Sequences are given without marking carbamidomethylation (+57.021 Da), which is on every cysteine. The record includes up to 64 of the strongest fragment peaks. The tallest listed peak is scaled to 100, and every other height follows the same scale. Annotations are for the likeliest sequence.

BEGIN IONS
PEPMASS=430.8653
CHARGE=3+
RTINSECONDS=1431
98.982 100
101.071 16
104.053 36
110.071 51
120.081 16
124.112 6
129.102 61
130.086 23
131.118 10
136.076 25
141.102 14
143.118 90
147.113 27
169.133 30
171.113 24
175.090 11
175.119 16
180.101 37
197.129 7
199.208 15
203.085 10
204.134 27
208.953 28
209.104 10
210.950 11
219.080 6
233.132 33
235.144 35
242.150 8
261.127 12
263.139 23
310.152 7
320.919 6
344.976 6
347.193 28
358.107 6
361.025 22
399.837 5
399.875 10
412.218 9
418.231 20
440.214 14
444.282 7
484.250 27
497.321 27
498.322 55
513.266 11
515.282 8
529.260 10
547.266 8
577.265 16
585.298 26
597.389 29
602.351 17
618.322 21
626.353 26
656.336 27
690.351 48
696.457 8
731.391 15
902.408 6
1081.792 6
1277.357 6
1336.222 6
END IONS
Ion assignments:
ion	m/z
y1 +K	147.113
y3 +AE	347.193
y4 +H	484.250
y5 +T	585.298
y6 +A	656.336
y8 +DM	902.408
b2 +M[Oxidation]L	261.127
y1-18	129.102
y1-17	130.086
b2-64	197.129
b4-64	440.214
a2	233.132
int. ATH	310.152
immonium Q	101.071
immonium M	104.053
immonium H	110.071
Suggested sequence: M[Oxidation]LQDMATHAEK (very strong)
Bonds covered: 7 of 10
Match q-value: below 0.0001
Organism: Schistosoma mansoni
Observed mass: 1289.574 Da

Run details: Organism of origin: Schistosoma mansoni. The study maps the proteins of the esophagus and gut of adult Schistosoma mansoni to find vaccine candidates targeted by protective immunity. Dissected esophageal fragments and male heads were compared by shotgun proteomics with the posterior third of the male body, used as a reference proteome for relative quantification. Digest: trypsin.